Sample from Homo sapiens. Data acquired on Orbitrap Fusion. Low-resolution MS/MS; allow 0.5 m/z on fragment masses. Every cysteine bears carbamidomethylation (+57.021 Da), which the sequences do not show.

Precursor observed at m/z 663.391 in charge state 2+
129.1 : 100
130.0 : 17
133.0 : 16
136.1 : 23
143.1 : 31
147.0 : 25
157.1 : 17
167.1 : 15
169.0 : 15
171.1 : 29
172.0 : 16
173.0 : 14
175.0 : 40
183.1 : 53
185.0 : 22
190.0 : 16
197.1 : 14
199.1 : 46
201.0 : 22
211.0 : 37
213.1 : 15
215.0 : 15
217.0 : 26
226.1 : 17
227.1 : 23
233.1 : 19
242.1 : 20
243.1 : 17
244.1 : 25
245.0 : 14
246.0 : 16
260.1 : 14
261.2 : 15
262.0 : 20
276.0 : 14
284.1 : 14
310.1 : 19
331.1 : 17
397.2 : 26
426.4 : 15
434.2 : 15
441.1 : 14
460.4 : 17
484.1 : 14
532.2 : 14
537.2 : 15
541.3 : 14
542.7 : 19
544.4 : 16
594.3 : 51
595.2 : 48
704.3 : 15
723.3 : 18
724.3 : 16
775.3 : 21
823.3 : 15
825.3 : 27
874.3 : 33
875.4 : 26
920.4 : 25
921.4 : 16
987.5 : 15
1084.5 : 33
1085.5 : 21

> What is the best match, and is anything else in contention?
KLPIVACFHLK
Est. probability: 99%

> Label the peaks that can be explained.
129.1 -> y1-H2O, 147.0 -> y1, 242.1 -> b2, 260.1 -> y2, 397.2 -> y3, 434.2 -> b4-H2O, 542.7 -> y9(2+), 544.4 -> y4, 704.3 -> y5, 775.3 -> y6, 874.3 -> y7, 987.5 -> y8, 1084.5 -> y9, 1085.5 -> y9 isotope

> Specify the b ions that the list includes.
b2.